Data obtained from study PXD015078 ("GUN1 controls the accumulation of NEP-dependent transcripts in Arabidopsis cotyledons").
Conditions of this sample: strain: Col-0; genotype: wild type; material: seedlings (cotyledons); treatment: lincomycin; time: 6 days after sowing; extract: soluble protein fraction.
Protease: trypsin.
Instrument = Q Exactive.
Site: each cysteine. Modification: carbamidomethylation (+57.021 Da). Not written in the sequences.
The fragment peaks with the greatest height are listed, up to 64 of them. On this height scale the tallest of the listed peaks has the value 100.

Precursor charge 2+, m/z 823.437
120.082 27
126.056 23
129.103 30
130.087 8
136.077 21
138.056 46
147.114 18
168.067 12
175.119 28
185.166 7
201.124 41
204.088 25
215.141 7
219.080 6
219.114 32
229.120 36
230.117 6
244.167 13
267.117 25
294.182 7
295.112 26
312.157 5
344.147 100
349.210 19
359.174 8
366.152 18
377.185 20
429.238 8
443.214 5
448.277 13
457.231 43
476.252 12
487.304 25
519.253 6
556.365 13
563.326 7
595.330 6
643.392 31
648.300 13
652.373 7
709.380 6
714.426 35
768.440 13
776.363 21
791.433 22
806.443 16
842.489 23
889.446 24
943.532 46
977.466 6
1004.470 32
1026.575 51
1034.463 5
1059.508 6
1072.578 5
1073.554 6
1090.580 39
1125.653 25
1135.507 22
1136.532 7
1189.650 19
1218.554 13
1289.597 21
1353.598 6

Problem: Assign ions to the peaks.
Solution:
y1 +K: 147.114
y2 +P: 244.167
y4 +SR: 487.304
y6 +GV: 643.392
y7 +A: 714.426
y8 +Q: 842.489
y9 +T: 943.532
y10 +M(+15.99): 1090.580
y11 +V: 1189.650
y11²⁺: 595.330
y13²⁺ +DL: 709.380
b2 +DI: 229.120
b3 +D: 344.147
b4 +L: 457.231
y1-H2O: 129.103
y1-NH3: 130.087
y7-NH3²⁺: 349.210
y10-CH4SO: 1026.575
y10-H2O: 1072.578
y10-NH3: 1073.554
y11-CH4SO²⁺: 563.326
a2: 201.124
a4: 429.238
prec-CH4SO²⁺: 791.433
internal TQ: 230.117

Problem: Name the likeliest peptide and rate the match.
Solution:
1. DIDLVM(+15.99)TQAGVSRPK | secure, 99%

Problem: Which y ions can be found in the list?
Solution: y1, y2, y4, y6, y7, y8, y9, y10, y11 and y13.

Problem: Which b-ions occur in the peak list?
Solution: b2, b3 and b4.

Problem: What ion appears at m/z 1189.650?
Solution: At m/z 1189.650 the ion is y11, which denotes the last 11 residues (VMTQAGVSRPK), charge 1+.